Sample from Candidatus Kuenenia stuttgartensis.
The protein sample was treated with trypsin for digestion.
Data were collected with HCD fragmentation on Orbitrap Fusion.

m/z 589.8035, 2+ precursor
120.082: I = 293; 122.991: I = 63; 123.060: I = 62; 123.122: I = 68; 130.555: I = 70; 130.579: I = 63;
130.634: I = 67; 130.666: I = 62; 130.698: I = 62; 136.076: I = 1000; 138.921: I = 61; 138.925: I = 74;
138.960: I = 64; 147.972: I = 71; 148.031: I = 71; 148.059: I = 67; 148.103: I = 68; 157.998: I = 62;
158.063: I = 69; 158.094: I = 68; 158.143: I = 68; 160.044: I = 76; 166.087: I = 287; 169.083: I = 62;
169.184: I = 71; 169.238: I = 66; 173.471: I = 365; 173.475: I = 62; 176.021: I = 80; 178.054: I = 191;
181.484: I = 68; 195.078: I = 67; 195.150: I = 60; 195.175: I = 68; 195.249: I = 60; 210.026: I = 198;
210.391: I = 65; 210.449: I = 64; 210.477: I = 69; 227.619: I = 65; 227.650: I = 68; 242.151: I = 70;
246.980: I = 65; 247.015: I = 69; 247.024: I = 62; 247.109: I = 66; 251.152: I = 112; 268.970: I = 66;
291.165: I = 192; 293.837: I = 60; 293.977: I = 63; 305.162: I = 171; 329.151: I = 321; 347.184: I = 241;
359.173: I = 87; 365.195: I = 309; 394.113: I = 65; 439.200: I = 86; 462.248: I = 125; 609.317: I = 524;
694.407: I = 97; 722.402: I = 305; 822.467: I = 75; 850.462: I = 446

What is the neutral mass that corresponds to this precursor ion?
Mass (neutral) 1177.592 Da, computed as (m/z − 1.00728) × 2.

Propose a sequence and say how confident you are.
HLNPFIQYF (high)

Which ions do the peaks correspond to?
imm. F 120.08, imm. Y 136.08, y1 166.09, internal-IQ 242.15, b2 251.15, b5^2+ 305.16, y2 329.15, b3-H2O 347.18, internal-NPF 359.17, b3 365.20, y3-H2O 439.20, b4 462.25, b5 609.32, a6 694.41, b6 722.40, a7 822.47, b7 850.46